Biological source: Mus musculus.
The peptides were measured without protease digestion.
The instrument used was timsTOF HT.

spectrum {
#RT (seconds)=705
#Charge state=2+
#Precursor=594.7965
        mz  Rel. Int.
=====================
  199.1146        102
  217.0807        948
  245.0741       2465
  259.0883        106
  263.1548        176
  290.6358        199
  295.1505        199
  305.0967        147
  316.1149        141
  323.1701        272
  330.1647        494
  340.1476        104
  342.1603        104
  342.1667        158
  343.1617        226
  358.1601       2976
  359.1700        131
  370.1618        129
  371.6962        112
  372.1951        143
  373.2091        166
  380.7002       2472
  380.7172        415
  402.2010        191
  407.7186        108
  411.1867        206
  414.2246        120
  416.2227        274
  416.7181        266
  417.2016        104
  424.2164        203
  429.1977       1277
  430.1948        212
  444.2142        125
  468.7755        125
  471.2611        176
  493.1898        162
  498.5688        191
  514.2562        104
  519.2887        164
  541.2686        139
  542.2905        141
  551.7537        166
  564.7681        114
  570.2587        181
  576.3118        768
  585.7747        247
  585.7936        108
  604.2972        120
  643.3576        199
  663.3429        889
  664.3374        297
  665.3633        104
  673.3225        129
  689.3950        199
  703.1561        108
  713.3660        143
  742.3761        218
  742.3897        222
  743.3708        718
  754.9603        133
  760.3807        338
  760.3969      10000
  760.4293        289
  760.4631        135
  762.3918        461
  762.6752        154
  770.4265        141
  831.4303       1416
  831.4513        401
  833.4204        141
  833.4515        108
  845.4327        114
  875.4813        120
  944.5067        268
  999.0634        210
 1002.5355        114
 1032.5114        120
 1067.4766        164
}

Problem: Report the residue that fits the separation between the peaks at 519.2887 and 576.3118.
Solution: The gap amounts to 57.0231; the matching residue is glycine (G) at residue mass 57.0215.

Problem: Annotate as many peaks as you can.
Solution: a2 = 217.0807; b2 = 245.0741; y7-H2O²⁺ = 323.1701; a3 = 330.1647; b3-H2O = 340.1476; PSGT internal = 343.1617; b3 = 358.1601; y8-H2O²⁺ = 371.6962; y8²⁺ = 380.7002; b4-H2O = 411.1867; y9²⁺ = 416.2227; b4 = 429.1977; y5 = 519.2887; y6 = 576.3118; precursor-H2O²⁺ = 585.7936; y7 = 663.3429; y8-H2O = 742.3897; y8-NH3 = 743.3708; y8 = 760.3969; y9 = 831.4303; y10 = 944.5067

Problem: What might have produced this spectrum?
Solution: DELAPSGTGVSR
Assignment confidence: firm, 99%

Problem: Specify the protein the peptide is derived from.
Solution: Amyloid beta precursor like protein 1 (Aplp1, Q03157), residues 572 to 583.

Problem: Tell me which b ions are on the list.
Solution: b2, b3 and b4.

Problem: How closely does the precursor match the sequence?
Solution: Referenced to the computed m/z of 594.7964, the error is +0.2 ppm.

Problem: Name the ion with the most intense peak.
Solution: m/z 760.3969 is assigned as y8, that is, the last 8 residues (PSGTGVSR), charge 1+.